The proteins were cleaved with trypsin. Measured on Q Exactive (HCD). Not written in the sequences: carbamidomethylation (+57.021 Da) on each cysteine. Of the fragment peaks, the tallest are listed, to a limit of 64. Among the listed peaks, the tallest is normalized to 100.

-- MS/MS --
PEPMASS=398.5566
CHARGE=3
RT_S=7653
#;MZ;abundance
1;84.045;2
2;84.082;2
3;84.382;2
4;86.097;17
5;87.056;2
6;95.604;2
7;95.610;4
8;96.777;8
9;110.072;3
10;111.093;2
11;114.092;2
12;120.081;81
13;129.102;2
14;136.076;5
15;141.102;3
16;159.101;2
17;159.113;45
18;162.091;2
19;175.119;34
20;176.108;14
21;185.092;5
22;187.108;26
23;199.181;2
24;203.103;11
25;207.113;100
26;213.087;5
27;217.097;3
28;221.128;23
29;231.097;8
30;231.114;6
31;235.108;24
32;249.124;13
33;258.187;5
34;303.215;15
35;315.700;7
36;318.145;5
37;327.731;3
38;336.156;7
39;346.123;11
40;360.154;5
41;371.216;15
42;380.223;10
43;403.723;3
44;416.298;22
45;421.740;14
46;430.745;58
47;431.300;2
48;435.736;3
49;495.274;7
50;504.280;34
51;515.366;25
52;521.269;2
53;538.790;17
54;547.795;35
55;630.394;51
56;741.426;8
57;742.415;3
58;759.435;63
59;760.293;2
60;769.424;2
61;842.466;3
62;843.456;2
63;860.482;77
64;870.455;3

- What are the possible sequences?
  VSFTEDVLKR (0.99)

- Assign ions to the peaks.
  84.045 [immonium E-H2O], 84.082 [immonium K-NH3], 86.097 [immonium L/I], 120.081 [immonium F], 159.113 [a2], 175.119 [y1], 187.108 [b2], 203.103 [int. TE-CO], 207.113 [int. SF-CO], 213.087 [int. TE-H2O], 217.097 [int. SF-H2O], 221.128 [int. FT-CO], 231.097 [int. TE], 231.114 [int. FT-H2O], 235.108 [int. SF], 249.124 [int. FT], 258.187 [y4(2+)], 303.215 [y2], 315.700 [y5(2+)], 318.145 [int. SFT-H2O], 336.156 [int. SFT], 346.123 [int. TED], 371.216 [y6-H2O(2+)], 380.223 [y6(2+)], 416.298 [y3], 421.740 [y7-H2O(2+)], 430.745 [y7(2+)], 495.274 [y8-H2O(2+)], 504.280 [y8(2+)], 515.366 [y4], 538.790 [y9-H2O(2+)], 547.795 [y9(2+)], 630.394 [y5], 741.426 [y6-H2O], 742.415 [y6-NH3], 759.435 [y6], 842.466 [y7-H2O], 843.456 [y7-NH3], 860.482 [y7]